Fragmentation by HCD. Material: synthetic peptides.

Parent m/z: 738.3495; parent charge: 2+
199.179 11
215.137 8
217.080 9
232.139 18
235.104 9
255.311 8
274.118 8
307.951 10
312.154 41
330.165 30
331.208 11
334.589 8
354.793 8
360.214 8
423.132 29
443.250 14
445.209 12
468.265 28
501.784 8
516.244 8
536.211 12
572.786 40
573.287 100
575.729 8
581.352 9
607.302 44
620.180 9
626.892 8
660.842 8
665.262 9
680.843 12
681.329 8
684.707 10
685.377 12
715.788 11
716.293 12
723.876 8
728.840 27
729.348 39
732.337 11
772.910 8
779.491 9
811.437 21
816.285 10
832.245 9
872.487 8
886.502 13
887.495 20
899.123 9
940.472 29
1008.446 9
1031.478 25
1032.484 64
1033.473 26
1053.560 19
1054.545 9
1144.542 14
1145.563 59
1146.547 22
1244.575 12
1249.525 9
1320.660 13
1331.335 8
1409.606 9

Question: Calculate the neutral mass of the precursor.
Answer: Neutral mass: 1474.684 Da; formula: (m/z − 1.00728) × 2.

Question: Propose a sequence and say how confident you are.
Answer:
- DFC[Carbamidomethyl]LETEIHVGR: 99%

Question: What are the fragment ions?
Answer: 607.302 [y10^2], 729.348 [prec-H2O^2], 423.132 [b3], 940.472 [y8], 468.265 [y4], 811.437 [y7], 1053.560 [y9], 232.139 [y2], 680.843 [y11^2], 1244.575 [b10], 536.211 [b4], 331.208 [y3], 665.262 [b5], 581.352 [y5], 1008.446 [b8], 235.104 [a2]